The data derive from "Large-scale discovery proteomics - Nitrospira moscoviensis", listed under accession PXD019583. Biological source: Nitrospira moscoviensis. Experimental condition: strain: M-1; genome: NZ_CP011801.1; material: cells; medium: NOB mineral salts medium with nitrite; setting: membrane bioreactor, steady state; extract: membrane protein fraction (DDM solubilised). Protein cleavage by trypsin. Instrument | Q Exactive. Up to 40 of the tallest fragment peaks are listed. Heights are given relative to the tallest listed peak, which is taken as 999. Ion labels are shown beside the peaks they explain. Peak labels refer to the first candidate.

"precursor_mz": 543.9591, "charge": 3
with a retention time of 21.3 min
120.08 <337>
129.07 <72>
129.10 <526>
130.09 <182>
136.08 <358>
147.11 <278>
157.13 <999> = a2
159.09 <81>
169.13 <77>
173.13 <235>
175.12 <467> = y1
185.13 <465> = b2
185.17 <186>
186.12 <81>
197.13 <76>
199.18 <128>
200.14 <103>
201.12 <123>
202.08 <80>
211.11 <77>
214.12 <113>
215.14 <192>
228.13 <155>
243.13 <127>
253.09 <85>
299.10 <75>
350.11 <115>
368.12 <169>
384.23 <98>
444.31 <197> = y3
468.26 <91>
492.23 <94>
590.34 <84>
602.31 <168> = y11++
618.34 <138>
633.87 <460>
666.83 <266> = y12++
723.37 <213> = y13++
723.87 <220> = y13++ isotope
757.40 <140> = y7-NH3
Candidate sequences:
#1 ALLEDSNLSGADLRR, probability 90%
Calculated monoisotopic mass: 1628.8482 Da
Error: +4.5 ppm
Matched intensity: 39%
Protein: Pentapeptide repeat protein (NITMOv2_3836, A0A0K2GGY8)
Organism: Nitrospira moscoviensis
Measured neutral mass: 1628.855 Da